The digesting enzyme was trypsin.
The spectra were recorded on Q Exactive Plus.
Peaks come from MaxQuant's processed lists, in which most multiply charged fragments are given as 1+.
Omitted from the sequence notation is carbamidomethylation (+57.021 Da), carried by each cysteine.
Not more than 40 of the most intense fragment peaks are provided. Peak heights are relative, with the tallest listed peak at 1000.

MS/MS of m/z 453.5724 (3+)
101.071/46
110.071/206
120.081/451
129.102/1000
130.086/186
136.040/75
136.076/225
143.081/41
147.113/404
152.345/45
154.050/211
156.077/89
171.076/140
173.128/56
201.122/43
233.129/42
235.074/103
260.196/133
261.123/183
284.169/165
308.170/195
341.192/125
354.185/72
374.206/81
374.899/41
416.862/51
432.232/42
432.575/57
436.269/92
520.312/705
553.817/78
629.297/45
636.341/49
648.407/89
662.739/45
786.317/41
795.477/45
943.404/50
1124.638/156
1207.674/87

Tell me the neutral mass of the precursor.
1357.695 Da, obtained as 3 × (m/z − 1.00728).

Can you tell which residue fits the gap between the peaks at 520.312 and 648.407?
The spacing of 128.095 matches lysine (K), whose residue mass is 128.095.

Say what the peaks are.
imm. F (120.081), y1-H2O (129.102), y1-NH3 (130.086), imm. Y (136.076), y1 (147.113), b2-CH4SO (171.076), SL-CO internal (173.128), SL internal (201.122), PY-CO internal (233.129), b2 (235.074), y2 (260.196), PY internal (261.123), PYI internal (374.206), y4 (520.312), y9-H2O++ (553.817), y10++ (636.341), y5 (648.407), y6 (795.477), y9 (1124.638), y10-CH4SO (1207.674)

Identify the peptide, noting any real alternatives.
- SM(ox)ESLFKPYIK | near certain, 99%

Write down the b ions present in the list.
b2.

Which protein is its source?
CubicO group peptidase, beta-lactamase class C family (SAMN05444388_11120, A0A1M5T7T5), residues 277 to 287 (other genes whose proteins hold it: 1).

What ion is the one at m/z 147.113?
The peak at m/z 147.113 is the ion y1, which here means the last residue (K), charge 1+.

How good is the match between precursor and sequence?
The theoretical value, m/z 453.5723, yields a relative error of +0.1 ppm.